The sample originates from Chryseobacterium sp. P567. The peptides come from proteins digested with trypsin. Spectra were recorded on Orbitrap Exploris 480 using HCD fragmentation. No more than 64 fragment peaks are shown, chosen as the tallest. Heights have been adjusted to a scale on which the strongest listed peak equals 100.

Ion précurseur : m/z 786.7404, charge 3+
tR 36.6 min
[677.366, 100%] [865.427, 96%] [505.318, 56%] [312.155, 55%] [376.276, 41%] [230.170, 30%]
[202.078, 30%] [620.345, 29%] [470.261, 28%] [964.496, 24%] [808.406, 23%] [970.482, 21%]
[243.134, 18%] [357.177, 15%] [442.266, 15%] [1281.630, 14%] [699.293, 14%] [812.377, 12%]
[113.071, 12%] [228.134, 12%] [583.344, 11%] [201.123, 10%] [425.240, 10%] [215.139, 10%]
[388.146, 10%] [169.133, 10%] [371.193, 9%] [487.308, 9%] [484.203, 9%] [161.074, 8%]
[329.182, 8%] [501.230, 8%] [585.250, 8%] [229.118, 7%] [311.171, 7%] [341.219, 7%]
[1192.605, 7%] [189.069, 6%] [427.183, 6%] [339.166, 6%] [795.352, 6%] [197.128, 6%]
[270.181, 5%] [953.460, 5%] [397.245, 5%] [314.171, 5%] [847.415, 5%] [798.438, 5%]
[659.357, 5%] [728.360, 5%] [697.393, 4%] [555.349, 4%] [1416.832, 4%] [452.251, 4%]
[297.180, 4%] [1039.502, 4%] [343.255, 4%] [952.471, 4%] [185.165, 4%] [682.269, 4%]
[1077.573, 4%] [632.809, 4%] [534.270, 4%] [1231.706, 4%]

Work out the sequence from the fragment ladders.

The precursor appears at m/z 786.7404 with charge 3+; its neutral mass is 2357.199 Da.

y series, read from the C-terminus, beginning at water plus a proton (19.018):
y1 376.276: +357.258 = K(+229.16)
y2 505.318: +129.042 = E
y3 620.345: +115.027 = D
y4 677.366: +57.021 = G
y5 808.406: +131.040 = M
y6 865.427: +57.021 = G
y7 964.496: +99.069 = V
y8 1077.573: +113.077 = L/I
y9 1192.605: +115.032 = D
Going from the last y ion to the whole peptide (MH+): 1165.60 = a gap, not read here

The b series goes from the N-terminus, and its starting value is a proton (1.007):
b2 243.134: +242.127 = a gap that may be E + L/I (this step gives no order)
b3 314.171: +71.037 = A
b4 371.193: +57.022 = G
b5 470.261: +99.068 = V
b6 583.344: +113.083 = L/I
b7 697.393: +114.049 = N
b8 798.438: +101.045 = T
b10 970.482: +172.044 = a gap that may be D + G (this step gives no order)
b? 1281.630: +311.148 = a gap, not read here

b 970.482 plus y 1192.605 differs from the neutral mass plus two protons by 196.13 = a gap that may be P + V (this step gives no order)

These singly charged ions give only part of the sequence: [gap 242.127]AGVLNT[gap 172.044][gap 196.13]DLVGMGDEK[+229.1629]. L is written for L/I.

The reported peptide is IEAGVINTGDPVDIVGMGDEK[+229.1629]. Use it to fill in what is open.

IE weighs 242.127, for the gap of 242.127.
GD weighs 172.048, for the gap of 172.044.
PV weighs 196.121, for the gap of 196.13.
Total: 2357.199 Da calculated, 2357.199 Da from the precursor.

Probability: 0.99
Explained peaks: y1+ 376.276, y2+ 505.318, y3+ 620.345, y4+ 677.366, y5+ 808.406, y6+ 865.427, y7+ 964.496, y8+ 1077.573, y9+ 1192.605, b2+ 243.134, b3+ 314.171, b4+ 371.193, b5+ 470.261, b6+ 583.344, b7+ 697.393, b8+ 798.438, b10+ 970.482, b13+ 1281.630, y2-H2O+ 487.308, y4-H2O+ 659.357, y6-H2O+ 847.415, b5-H2O+ 452.251, b10-H2O+ 952.471, b10-NH3+ 953.460, a2+ 215.139, a5+ 442.266, a6+ 555.349, int GM-CO 161.074, int PV-CO 169.133, int GM 189.069, int PV 197.128, int DI-CO 201.123, int IN 228.134, int DI 229.118, int GVI 270.181, int INT-H2O 311.171, int DPV 312.155, int INT 329.182, int AGVI 341.219, int EAGV 357.177, int NTGD 388.146, int PVDI 425.240, int DPVD 427.183, intact tag 230.170